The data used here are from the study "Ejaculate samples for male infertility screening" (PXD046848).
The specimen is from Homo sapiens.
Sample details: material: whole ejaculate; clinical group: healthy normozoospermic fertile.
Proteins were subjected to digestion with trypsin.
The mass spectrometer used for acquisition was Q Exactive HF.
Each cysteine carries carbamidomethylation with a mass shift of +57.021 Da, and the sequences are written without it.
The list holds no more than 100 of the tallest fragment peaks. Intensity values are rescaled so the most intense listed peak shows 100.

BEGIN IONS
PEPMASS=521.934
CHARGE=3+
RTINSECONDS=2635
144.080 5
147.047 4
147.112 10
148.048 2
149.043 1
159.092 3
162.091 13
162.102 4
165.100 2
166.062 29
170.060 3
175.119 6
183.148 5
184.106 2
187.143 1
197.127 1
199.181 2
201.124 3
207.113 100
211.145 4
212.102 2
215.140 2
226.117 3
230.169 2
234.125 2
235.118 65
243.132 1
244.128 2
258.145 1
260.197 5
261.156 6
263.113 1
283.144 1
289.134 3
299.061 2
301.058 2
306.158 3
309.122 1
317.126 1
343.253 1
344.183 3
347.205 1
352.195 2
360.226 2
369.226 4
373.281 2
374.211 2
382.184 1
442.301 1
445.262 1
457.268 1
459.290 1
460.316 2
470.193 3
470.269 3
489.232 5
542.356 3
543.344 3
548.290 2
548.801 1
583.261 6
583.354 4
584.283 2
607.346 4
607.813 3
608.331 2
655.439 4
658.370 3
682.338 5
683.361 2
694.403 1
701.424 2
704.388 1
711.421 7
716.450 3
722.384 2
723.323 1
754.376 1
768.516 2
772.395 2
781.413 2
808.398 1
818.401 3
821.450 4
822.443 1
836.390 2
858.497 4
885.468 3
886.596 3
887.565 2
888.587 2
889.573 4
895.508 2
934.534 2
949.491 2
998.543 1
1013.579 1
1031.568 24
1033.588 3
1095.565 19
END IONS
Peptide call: SFPHPLYDM(ox)SLLK
Assignment confidence: 0.65
Also possible: none close
Neutral mass: 1562.780 Da
Assigned peaks:
y1 147.112
y2 260.197
y3 373.281
y3²⁺ 187.143
y4 460.316
y5 607.346
y6 722.384
y9 1095.565
y9²⁺ 548.290
y4-H2O 442.301
y9-CH4SO 1031.568
y10-H2O²⁺ 607.813
a2 207.113
internal FPH 382.184
internal PLYD 489.232